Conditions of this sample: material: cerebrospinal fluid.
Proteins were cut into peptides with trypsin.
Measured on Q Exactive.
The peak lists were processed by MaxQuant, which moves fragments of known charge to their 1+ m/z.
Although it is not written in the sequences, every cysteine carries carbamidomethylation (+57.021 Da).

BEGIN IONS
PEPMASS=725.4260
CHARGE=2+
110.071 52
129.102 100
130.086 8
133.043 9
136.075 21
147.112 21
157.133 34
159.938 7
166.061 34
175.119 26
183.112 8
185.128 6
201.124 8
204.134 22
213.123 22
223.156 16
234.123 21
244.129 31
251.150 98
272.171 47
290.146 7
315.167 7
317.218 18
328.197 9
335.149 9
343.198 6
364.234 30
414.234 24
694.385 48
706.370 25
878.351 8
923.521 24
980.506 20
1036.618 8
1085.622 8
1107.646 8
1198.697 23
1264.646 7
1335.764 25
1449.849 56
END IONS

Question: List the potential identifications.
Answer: SGVVALTKPVPEPR, very high, 99%

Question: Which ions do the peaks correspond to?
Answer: 175.12 (y1) | 244.13 (b3) | 272.17 (y2) | 343.20 (b4) | 414.23 (b5) | 694.39 (y6) | 923.52 (y8) | 1036.62 (y9) | 1107.65 (y10) | 1449.85 (parent)

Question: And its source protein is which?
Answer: Isoform C of Fibulin-1 (FBLN1, P23142-4), residues 639 to 652.

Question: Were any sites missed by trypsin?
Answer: No missed sites.